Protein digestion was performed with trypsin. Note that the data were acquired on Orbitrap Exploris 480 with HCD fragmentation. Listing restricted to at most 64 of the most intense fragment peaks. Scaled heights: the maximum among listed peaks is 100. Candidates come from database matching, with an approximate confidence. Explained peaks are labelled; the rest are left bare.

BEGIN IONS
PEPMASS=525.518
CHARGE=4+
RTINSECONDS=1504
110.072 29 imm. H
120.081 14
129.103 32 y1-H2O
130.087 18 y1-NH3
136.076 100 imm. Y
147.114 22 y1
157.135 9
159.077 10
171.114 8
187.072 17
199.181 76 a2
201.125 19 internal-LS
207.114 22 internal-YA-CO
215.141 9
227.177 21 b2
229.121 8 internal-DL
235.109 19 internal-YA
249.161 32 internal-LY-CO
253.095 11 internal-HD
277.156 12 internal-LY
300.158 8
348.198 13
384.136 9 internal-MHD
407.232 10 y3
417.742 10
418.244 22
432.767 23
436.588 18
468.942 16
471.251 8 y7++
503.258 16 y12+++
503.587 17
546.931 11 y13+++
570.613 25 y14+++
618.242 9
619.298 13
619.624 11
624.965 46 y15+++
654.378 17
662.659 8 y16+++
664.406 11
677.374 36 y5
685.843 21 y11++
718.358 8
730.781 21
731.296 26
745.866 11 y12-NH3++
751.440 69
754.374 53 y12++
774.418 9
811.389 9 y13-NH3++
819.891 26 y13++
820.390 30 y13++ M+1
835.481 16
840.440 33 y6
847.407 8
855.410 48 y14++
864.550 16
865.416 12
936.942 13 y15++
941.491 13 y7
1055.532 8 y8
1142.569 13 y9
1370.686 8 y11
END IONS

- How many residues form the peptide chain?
  A total of 17 residues.

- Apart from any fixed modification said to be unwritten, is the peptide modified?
  No modifications to list.

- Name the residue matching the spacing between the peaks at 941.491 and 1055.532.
  Difference 114.041, in line with asparagine (N) (residue mass 114.043).

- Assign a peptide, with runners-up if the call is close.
  ILYAMHDLSNTYNRPYK (very strong, 99%)

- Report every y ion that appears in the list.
  y1, y3, y5, y6, y7, y8, y9, y11, y12, y13, y14, y15 and y16.